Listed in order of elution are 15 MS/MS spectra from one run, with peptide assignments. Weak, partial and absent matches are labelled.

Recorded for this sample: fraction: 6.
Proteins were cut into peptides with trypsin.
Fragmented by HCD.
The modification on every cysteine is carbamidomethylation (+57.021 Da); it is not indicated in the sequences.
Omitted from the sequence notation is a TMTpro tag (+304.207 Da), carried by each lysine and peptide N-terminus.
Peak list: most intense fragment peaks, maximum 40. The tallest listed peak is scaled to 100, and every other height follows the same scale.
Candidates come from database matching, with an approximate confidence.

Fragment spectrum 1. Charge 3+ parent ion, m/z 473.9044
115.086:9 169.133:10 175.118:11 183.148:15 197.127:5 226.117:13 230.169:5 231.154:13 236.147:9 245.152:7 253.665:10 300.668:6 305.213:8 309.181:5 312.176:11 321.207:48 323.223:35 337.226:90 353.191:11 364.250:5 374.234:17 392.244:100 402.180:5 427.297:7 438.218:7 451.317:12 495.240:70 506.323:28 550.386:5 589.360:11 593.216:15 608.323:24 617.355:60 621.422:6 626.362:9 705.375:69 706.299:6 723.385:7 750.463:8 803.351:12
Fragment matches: 392.244 [b(1)+] | 495.240 [y(5)-H3PO4+] | 705.375 [y(7)-H3PO4+] | 617.355 [b(3)+] | 608.323 [y(6)-H3PO4+] | 593.216 [y(5)+] | 226.117 [PQ internal] | 803.351 [y(7)+] | 589.360 [a(3)+] | 353.191 [y(7)-H3PO4++] | 312.176 [y(2)+] | 175.118 [y(1)+] | 305.213 [tag ion] | 438.218 [y(4)-H3PO4+] | 706.299 [y(6)+] | 402.180 [y(7)++] | 364.250 [a(1)+]
Hits:
* SPQPLGGS(+79.97)HR	98%
PTMs: phosphorylation on S8; Theoretical neutral mass: 1418.6992 Da; Bond coverage: 6 of 9

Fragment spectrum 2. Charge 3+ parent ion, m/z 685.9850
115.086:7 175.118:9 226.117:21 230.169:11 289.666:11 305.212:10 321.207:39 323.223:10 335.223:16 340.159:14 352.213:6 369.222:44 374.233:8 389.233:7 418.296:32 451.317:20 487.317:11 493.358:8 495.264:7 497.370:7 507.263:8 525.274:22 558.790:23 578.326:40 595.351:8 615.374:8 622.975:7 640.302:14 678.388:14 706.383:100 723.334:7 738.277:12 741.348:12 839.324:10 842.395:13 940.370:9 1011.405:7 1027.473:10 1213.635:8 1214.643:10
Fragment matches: 706.383 [b(3)+] | 369.222 [y(3)+] | 578.326 [b(2)+] | 418.296 [b(1)+] | 525.274 [y(5)-H3PO4+] | 226.117 [QP internal] | 678.388 [a(3)+] | 340.159 [PQN internal] | 640.302 [y(6)-H3PO4+] | 842.395 [y(8)-H3PO4+] | 738.277 [y(6)+] | 741.348 [y(7)-H3PO4+] | 305.212 [tag ion] | 1027.473 [y(10)-H3PO4+] | 839.324 [y(7)+] | 175.118 [y(1)+] | 940.370 [y(8)+] | 1011.405 [y(9)+]
Hits:
* LCQPQNATTDSS(+79.97)PPR	90%
* LCQPQNATTDS(+79.97)SPPR	5%
PTMs: phosphorylation on S12; Theoretical neutral mass: 2054.9417 Da; Bond coverage: 9 of 14

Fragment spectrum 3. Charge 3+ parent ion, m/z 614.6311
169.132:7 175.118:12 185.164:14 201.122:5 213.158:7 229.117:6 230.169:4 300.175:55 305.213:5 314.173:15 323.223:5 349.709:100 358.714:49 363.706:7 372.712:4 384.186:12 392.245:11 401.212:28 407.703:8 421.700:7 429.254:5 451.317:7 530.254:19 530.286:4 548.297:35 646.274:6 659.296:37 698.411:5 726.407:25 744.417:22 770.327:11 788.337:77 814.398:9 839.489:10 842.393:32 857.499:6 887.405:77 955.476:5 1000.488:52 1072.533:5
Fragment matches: 887.405 [y(7)+] | 788.337 [y(6)+] | 1000.488 [y(8)+] | 659.296 [y(5)+] | 548.297 [b(3)-H3PO4+] | 842.393 [b(5)+] | 401.212 [y(3)+] | 744.417 [b(5)-H3PO4+] | 530.254 [y(4)+] | 185.164 [VL-CO internal] | 384.186 [y(3)-NH3+] | 175.118 [y(1)+] | 392.245 [b(1)+] | 770.327 [y(6)-H2O+] | 814.398 [a(5)+] | 213.158 [VL internal] | 857.499 [b(6)-H3PO4+] | 229.117 [VE internal] | 646.274 [b(3)+] | 955.476 [b(6)+] | 305.213 [tag ion] | 201.122 [VE-CO internal]
Hits:
* SSS(+79.97)PVLVEEEPER	70%
* SS(+79.97)SPVLVEEEPER	25%

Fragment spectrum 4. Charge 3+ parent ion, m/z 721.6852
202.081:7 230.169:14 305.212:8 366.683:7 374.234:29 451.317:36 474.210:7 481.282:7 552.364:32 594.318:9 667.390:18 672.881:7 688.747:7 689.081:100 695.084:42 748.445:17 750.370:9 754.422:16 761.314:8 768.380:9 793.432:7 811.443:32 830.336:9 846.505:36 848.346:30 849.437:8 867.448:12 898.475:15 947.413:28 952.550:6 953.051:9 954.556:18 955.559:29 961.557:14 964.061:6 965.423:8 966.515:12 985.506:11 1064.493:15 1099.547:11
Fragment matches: 451.317 [y(1)+] | 811.443 [y(5)+] | 552.364 [y(2)+] | 848.346 [b(5)-H2O+] | 947.413 [b(6)-H2O+] | 667.390 [y(3)+] | 754.422 [y(4)+] | 898.475 [y(6)+] | 1064.493 [b(7)+] | 966.515 [b(7)-H3PO4+] | 867.448 [b(6)-H3PO4+] | 1099.547 [y(8)+] | 985.506 [y(7)+] | 594.318 [b(3)-H3PO4+] | 768.380 [b(5)-H3PO4+] | 761.314 [b(4)-H2O+] | 305.212 [tag ion] | 965.423 [b(6)+] | 202.081 [NS internal] | 793.432 [y(5)-H2O+]
Hits:
* GS(+79.97)YSSVVNSSGSDTK	90%
* GSYS(+79.97)SVVNSSGSDTK	5%
PTMs: phosphorylation on S2; Theoretical neutral mass: 2162.0390 Da; Bond coverage: 9 of 14

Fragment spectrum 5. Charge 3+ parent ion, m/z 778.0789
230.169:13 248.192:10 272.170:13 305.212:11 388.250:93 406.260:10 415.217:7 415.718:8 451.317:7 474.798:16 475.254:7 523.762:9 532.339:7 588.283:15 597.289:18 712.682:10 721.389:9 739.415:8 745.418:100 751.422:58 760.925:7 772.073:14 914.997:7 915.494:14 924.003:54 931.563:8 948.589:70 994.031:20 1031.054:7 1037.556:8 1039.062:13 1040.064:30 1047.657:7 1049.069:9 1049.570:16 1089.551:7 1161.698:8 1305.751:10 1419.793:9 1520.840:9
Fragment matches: 745.418 [precursor-H3PO4+++] | 948.589 [y(5)+] | 924.003 [y(14)++] | 474.798 [y(5)++] | 772.073 [precursor-H2O+++] | 915.494 [y(14)-NH3++] | 272.170 [y(2)+] | 305.212 [tag ion] | 1305.751 [y(9)+] | 1520.840 [y(11)+] | 1419.793 [y(10)+] | 931.563 [y(5)-NH3+] | 1161.698 [y(7)+] | 1047.657 [y(6)+] | 760.925 [y(11)++] | 914.997 [y(14)-H2O++]
Hits:
* T(+79.97)PTQTNGSNVPFKPR	70%
* TPT(+79.97)QTNGSNVPFKPR	25%

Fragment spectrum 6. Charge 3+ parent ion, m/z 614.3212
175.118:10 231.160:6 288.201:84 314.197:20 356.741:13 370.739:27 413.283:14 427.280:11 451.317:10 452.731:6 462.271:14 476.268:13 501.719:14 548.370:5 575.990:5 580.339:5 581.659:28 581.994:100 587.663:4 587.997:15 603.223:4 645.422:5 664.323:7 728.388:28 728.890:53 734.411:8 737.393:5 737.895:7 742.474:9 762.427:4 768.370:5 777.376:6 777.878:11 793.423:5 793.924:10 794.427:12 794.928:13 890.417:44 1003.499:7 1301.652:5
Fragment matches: 288.201 [y(2)+] | 890.417 [y(8)+] | 728.388 [b(11)-H3PO4++] | 581.659 [precursor-H3PO4+++] | 370.739 [b(4)-H3PO4++] | 314.197 [b(3)-H3PO4++] | 476.268 [b(5)++] | 427.280 [b(5)-H3PO4++] | 175.118 [y(1)+] | 664.323 [y(6)+] | 1003.499 [y(9)+] | 777.376 [b(11)++] | 231.160 [b(1)++] | 768.370 [b(11)-H2O++] | 603.223 [PESSSD internal]
Hits:
* RPS(+79.97)ILPESSSDLR	98%
PTMs: phosphorylation on S3; Theoretical neutral mass: 1839.9416 Da; Bond coverage: 6 of 12

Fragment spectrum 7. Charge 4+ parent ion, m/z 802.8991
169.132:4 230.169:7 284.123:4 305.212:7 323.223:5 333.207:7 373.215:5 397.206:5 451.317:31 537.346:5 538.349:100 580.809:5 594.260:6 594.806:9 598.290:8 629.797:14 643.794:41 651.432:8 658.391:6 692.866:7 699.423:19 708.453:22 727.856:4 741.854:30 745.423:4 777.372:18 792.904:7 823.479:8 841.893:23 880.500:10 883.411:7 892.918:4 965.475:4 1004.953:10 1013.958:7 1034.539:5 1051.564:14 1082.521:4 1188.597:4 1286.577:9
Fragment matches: 538.349 [y(2)+] | 643.794 [b(8)++] | 451.317 [y(1)+] | 741.854 [b(10)++] | 841.893 [b(12)++] | 708.453 [y(4)+] | 777.372 [b(11)++] | 1051.564 [y(8)+] | 880.500 [y(6)+] | 1286.577 [b(8)+] | 594.806 [b(8)-H3PO4++] | 823.479 [y(5)+] | 651.432 [y(3)+] | 883.411 [b(13)-H2O++] | 1013.958 [b(16)-H2O++] | 305.212 [tag ion] | 692.866 [b(10)-H3PO4++] | 792.904 [b(12)-H3PO4++] | 658.391 [b(3)-H2O+] | 594.260 [b(7)++] | 373.215 [b(4)-H3PO4++] | 397.206 [PVAE internal] | 1034.539 [y(8)-NH3+] | 745.423 [b(4)-H3PO4+] | 1188.597 [b(8)-H3PO4+]
Hits:
* RQSS(+79.97)PSCVPVAETSSSIGNGDGISK	75%
* RQS(+79.97)SPSCVPVAETSSSIGNGDGISK	20%

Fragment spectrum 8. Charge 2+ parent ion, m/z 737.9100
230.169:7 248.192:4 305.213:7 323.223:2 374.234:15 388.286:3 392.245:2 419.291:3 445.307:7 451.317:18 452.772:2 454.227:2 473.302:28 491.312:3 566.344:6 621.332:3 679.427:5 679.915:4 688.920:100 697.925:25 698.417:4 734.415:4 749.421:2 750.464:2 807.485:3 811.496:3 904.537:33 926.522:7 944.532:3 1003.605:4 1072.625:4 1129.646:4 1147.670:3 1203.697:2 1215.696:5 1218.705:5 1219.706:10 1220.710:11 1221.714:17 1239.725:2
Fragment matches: 688.920 [precursor-H3PO4++] | 904.537 [y(6)+] | 473.302 [b(2)-H3PO4+] | 451.317 [y(1)+] | 305.213 [tag ion] | 926.522 [b(7)-H3PO4+] | 566.344 [y(2)+] | 679.427 [y(3)+] | 1003.605 [y(7)+] | 698.417 [b(5)-H3PO4+] | 807.485 [y(5)+] | 811.496 [b(6)-H3PO4+] | 750.464 [y(4)+] | 454.227 [PGALD internal] | 452.772 [y(6)++]
Hits:
* S(+79.97)VPGALDK	99%
PTMs: phosphorylation on S1; Theoretical neutral mass: 1473.8089 Da; Bond coverage: 7 of 7

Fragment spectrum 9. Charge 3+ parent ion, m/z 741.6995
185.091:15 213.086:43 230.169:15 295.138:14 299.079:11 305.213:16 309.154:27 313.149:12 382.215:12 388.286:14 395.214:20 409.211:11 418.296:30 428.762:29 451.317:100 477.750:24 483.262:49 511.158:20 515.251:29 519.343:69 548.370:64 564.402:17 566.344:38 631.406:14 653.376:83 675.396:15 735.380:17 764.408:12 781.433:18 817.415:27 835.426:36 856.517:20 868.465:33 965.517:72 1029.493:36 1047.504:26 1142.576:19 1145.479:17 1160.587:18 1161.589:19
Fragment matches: 451.317 [y(1)+] | 653.376 [y(3)+] | 965.517 [y(6)+] | 519.343 [b(2)+] | 483.262 [y(6)++] | 213.086 [PD internal] | 566.344 [y(2)+] | 835.426 [b(5)-H3PO4+] | 868.465 [y(5)+] | 418.296 [b(1)+] | 1047.504 [b(7)-H3PO4+] | 1161.589 [b(8)-H3PO4+ M+1] | 781.433 [y(4)+] | 1160.587 [b(8)-H3PO4+] | 1145.479 [b(7)+] | 305.213 [tag ion] | 185.091 [PS internal] | 675.396 [b(4)-H3PO4+] | 295.138 [PSQ-H2O internal] | 382.215 [y(4)-H2O++] | 313.149 [PSQ internal] | 764.408 [y(4)-NH3+]
Hits:
* LTSS(+79.97)CPDLPSQSDK	65%
* LTS(+79.97)SCPDLPSQSDK	30%

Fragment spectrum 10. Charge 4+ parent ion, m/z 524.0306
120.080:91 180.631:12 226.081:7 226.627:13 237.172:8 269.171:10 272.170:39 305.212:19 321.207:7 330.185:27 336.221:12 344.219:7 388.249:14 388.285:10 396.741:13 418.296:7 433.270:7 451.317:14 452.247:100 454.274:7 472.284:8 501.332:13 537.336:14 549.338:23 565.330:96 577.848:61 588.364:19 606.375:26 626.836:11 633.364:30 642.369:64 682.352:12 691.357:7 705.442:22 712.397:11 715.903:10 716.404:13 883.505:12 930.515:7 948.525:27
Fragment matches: 452.247 [b(1)+] | 565.330 [b(2)+] | 120.080 [imm F] | 642.369 [y(9)-H3PO4++] | 577.848 [y(8)-H3PO4++] | 272.170 [y(2)+] | 549.338 [y(7)-H3PO4++] | 305.212 [tag ion] | 537.336 [a(2)+] | 501.332 [b(2)-CH4SO+] | 716.404 [y(10)-H3PO4++ M+1] | 682.352 [y(9)-H2O++] | 626.836 [y(8)++] | 712.397 [b(3)+] | 715.903 [y(10)-H3PO4++] | 691.357 [y(9)++] | 454.274 [y(4)-H3PO4+]
Hits:
* M(+15.99)IFEGPNKLS(+79.97)PR	90%
PTMs: oxidation on M1 and phosphorylation on S10; Theoretical neutral mass: 2092.1037 Da; Bond coverage: 5 of 11

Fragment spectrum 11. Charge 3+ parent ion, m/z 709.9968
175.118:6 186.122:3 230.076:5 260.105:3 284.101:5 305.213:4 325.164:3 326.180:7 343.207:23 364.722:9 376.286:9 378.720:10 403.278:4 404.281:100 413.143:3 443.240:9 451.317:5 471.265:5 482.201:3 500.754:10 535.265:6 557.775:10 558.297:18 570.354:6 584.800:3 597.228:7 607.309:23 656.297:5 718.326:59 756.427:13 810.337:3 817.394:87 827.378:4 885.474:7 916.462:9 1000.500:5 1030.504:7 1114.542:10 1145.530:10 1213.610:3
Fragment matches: 404.281 [b(1)+] | 817.394 [y(7)+] | 718.326 [y(6)+] | 343.207 [y(3)+] | 558.297 [y(5)+] | 756.427 [b(4)-H3PO4+] | 1145.530 [y(10)+] | 1114.542 [b(7)-H3PO4+] | 916.462 [y(8)+] | 376.286 [a(1)+] | 885.474 [b(5)-H3PO4+] | 326.180 [y(3)-NH3+] | 1030.504 [y(9)+] | 175.118 [y(1)+] | 570.354 [b(3)-H3PO4+] | 1000.500 [b(6)-H3PO4+] | 471.265 [y(4)+] | 230.076 [DN internal] | 305.213 [tag ion] | 260.105 [VC internal] | 1213.610 [b(8)-H3PO4+]
Hits:
* VPS(+79.97)WEDNVVCSQPAR	98%
PTMs: phosphorylation on S3; Theoretical neutral mass: 2126.9781 Da; Bond coverage: 10 of 14

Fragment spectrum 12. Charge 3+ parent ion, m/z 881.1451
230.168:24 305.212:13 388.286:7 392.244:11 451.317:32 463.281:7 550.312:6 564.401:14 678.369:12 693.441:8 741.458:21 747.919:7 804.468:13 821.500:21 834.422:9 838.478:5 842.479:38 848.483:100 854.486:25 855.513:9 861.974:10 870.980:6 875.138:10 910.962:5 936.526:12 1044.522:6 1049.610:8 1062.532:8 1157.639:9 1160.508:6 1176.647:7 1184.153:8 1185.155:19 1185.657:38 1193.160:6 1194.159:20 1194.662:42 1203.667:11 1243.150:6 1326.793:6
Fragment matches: 848.483 [precursor-H3PO4+++] | 451.317 [y(1)+] | 741.458 [y(7)++] | 821.500 [y(4)+] | 564.401 [y(2)+] | 804.468 [y(4)-NH3+] | 305.212 [tag ion] | 936.526 [y(5)+] | 678.369 [b(4)+] | 392.244 [b(1)+] | 861.974 [b(11)-H3PO4++] | 875.138 [precursor-H2O+++] | 834.422 [b(6)-H3PO4+] | 855.513 [y(9)++] | 1062.532 [b(8)-H3PO4+] | 1049.610 [y(6)+] | 693.441 [y(3)+] | 463.281 [b(2)+] | 747.919 [b(9)-H3PO4++] | 1160.508 [b(8)+] | 550.312 [b(3)+] | 910.962 [b(11)++]
Hits:
* SASQS(+79.97)SLDKLDQELK	55%
* SASQSS(+79.97)LDKLDQELK	45%

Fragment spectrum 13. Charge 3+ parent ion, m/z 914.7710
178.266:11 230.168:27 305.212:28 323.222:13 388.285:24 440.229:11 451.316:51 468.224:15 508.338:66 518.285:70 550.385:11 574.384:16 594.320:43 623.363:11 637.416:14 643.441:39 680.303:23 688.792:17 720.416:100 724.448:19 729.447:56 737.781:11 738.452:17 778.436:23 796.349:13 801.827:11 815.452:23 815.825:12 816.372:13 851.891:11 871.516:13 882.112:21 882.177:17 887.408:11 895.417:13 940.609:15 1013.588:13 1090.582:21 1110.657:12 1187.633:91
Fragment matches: 451.316 [y(1)+] | 305.212 [tag ion] | 882.112 [precursor-H3PO4+++] | 724.448 [y(4)+] | 688.792 [b(9)-H3PO4++] | 637.416 [y(3)+] | 816.372 [b(12)-H3PO4++] | 871.516 [y(5)+] | 1013.588 [y(7)+] | 815.825 [b(11)++] | 550.385 [y(2)+] | 737.781 [b(9)++] | 887.408 [b(14)-H3PO4++] | 851.891 [b(13)-H3PO4++]
Hits:
* EEDRNS(+79.97)EDDGVVAAFSSVK	80%

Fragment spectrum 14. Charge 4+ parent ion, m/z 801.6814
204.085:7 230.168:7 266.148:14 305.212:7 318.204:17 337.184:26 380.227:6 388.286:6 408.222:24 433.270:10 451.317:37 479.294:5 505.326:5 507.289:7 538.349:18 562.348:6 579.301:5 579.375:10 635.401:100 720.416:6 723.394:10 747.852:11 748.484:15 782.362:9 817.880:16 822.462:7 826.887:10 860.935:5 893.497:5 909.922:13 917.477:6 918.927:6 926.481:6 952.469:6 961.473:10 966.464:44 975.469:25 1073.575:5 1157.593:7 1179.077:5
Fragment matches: 635.401 [y(3)+] | 966.464 [b(15)-H2O++] | 451.317 [y(1)+] | 337.184 [PPAA internal] | 975.469 [b(15)++] | 408.222 [PPAAA internal] | 538.349 [y(2)+] | 318.204 [y(3)++] | 817.880 [b(12)-H2O++] | 748.484 [y(4)+] | 266.148 [PPA internal] | 909.922 [b(14)-H2O++] | 747.852 [b(10)++] | 826.887 [b(12)++] | 433.270 [b(1)+] | 782.362 [b(11)-H2O++] | 507.289 [PPAAAV internal] | 305.212 [tag ion] | 1157.593 [b(7)-H3PO4+] | 918.927 [b(14)++] | 926.481 [b(15)-H3PO4++] | 579.301 [b(7)-H3PO4++] | 1179.077 [b(20)++]
Hits:
* QPSWERS(+79.97)PAASAPSLPPAAAVLPSK	70%
* QPS(+79.97)WERSPAASAPSLPPAAAVLPSK	20%

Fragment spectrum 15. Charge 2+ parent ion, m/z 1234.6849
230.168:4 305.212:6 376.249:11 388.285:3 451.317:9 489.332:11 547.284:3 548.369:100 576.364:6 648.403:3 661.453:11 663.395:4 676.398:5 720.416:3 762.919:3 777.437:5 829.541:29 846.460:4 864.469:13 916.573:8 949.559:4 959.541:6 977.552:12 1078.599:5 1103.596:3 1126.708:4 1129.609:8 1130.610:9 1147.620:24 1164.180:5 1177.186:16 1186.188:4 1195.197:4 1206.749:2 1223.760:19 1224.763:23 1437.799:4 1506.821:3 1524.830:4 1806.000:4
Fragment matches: 548.369 [y(2)+] | 829.541 [y(5)+] | 1147.620 [b(10)-H3PO4+] | 1224.763 [y(9)+ M+1] | 1223.760 [y(9)+] | 864.469 [b(7)+] | 977.552 [b(8)+] | 489.332 [b(2)+] | 376.249 [b(1)+] | 661.453 [y(3)+] | 451.317 [y(1)+] | 916.573 [y(6)+] | 576.364 [b(3)+] | 959.541 [b(8)-H2O+] | 305.212 [tag ion] | 1078.599 [b(9)+] | 777.437 [b(6)+] | 949.559 [a(8)+] | 663.395 [b(4)+] | 846.460 [y(13)++] | 1126.708 [y(8)+] | 720.416 [b(5)+]
Hits:
* ALSSGGSITS(+79.97)PPLSPALPK	99%
PTMs: phosphorylation on S10; Theoretical neutral mass: 2467.3584 Da; Bond coverage: 16 of 18